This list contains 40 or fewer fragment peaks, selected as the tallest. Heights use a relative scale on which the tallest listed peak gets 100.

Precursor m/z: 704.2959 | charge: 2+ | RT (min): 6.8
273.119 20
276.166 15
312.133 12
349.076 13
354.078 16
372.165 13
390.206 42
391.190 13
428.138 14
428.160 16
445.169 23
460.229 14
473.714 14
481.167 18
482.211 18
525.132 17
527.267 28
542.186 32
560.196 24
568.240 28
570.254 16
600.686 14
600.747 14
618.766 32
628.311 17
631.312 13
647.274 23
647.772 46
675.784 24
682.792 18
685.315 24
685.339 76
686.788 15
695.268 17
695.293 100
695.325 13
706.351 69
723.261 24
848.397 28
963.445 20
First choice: GGGTGDDYGTHNTR
How sure: near certain
Modified residues: none | Molecular formula: C55H82N20O24 | Monoisotopic mass: 1406.5811 Da | Error: -2.7 ppm | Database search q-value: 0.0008 | Protein: Dehydrin DHN3 (DHN, A0A1S2Z0P8) | Residues: 79-92 | Taxon: Cicer arietinum
Peak labels: 273.119 = b4 | 276.166 = y2 | 312.133 = b5-H2O | 390.206 = y3 | 445.169 = b6 | 482.211 = y8 2+ | 527.267 = y4 | 542.186 = b7-H2O | 560.196 = b7 | 568.240 = y10 2+ | 618.766 = y11 2+ | 628.311 = y5 | 647.274 = y12 2+ | 675.784 = y13 2+ | 685.339 = y6 | 695.293 = precursor-H2O 2+ | 723.261 = b8 | 848.397 = y7 | 963.445 = y8

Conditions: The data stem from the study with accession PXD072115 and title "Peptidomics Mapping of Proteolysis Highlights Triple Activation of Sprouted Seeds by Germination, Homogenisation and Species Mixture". The mass spectrometer used for acquisition was timsTOF Pro.